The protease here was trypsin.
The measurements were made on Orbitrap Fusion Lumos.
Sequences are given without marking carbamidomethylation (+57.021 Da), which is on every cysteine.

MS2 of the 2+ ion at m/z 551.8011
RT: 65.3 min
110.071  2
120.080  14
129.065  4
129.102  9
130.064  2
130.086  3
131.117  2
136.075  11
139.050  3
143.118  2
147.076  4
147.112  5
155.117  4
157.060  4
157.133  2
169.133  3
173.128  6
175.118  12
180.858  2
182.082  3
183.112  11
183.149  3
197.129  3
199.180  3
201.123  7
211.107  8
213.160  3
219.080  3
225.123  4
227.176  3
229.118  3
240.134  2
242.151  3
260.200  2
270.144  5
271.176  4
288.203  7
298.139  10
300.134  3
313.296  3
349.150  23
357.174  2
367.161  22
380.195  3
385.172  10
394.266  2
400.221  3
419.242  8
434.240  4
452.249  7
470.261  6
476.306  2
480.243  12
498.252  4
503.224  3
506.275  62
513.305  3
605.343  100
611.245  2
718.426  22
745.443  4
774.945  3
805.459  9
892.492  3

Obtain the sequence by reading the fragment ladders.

The precursor appears at m/z 551.8011 with charge 2+; its neutral mass is 1101.588 Da.

y ladder as read from the C-terminus, with water plus a proton (19.018) as the base:
y1 175.118: +156.100 = R
y2 288.203: +113.085 = L/I
y3 419.242: +131.039 = M
y4 506.275: +87.033 = S
y5 605.343: +99.068 = V
y6 718.426: +113.083 = L/I
y7 805.459: +87.033 = S
y8 892.492: +87.033 = S
MH+ - last y ion: 210.10 = a gap of unknown composition

The b-ion series, read from the N-terminus, with a start of 1.007 (one proton):
b 211.107: +210.100 = a gap of unknown composition
b 298.139: +87.032 = S
b 385.172: +87.033 = S
b 498.252: +113.080 = L/I

These singly charged ions give only part of the sequence: <210.100>SSLVSMLR. L is written for L/I.

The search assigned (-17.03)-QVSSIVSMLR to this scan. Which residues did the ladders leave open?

210.100: (-17.03)-QV, 210.100 by calculation
Peptide mass: 1101.585 Da (calculated).

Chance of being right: 0.99
Fragment matches: 173.128 [int SI-CO] | 175.118 [y1+] | 183.112 [a2+] | 201.123 [int SI] | 211.107 [b2+] | 213.160 [int IV] | 219.080 [int SM] | 270.144 [a3+] | 271.176 [y2-NH3+] | 288.203 [y2+] | 298.139 [b3+] | 357.174 [a4+] | 367.161 [b4-H2O+] | 385.172 [b4+] | 419.242 [y3+] | 470.261 [a5+] | 480.243 [b5-H2O+] | 498.252 [b5+] | 506.275 [y4+] | 605.343 [y5+] | 718.426 [y6+] | 805.459 [y7+] | 892.492 [y8+]